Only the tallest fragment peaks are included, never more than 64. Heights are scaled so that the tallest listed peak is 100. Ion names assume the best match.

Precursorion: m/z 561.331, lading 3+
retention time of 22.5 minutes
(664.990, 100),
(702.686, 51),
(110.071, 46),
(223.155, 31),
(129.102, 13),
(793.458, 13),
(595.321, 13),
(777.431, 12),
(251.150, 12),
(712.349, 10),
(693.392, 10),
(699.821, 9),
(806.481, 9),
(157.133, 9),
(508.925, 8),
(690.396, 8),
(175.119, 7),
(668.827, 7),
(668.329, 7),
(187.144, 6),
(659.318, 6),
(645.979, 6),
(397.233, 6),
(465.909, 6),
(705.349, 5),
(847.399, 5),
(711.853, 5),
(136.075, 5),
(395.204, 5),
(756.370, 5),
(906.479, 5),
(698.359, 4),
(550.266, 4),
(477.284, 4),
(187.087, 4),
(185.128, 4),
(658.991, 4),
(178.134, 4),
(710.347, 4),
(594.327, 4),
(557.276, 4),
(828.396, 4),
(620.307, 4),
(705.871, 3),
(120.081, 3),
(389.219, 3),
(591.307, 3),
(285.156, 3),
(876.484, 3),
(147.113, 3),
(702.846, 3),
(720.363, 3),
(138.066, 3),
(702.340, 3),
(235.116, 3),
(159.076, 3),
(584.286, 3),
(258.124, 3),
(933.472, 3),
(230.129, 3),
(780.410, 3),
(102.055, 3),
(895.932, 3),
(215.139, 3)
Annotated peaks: 102.055 -> imm E | 110.071 -> imm H | 129.102 -> y1-H2O | 147.113 -> y1 | 187.144 -> a2 | 215.139 -> b2 | 285.156 -> int(GGVA) | 389.219 -> y8++ | 477.284 -> y4 | 594.327 -> b5 | 690.396 -> y7 | 693.392 -> b6 | 777.431 -> y8 | 806.481 -> b7 | 876.484 -> y9
Putative peptide: LTEHIVLVSGGVAMKK (90%)
Share of listed intensity explained: 24%
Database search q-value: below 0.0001
Protein match: Polysaccharide export protein (Amuc_1414, B2UKW4)
Residues the ladder does not order: L1-T2, E3-I5, G10-V12, A13-K15

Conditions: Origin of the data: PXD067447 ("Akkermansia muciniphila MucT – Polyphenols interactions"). Sample source (organism): Akkermansia muciniphila ATCC BAA-835. Conditions of this sample: strain: MucT (ATCC BAA-835); material: cells; medium: basal medium; treatment: vehicle control; time: 12 h. The protein sample was treated with trypsin for digestion. Spectra were recorded on Orbitrap Exploris 480 using HCD fragmentation.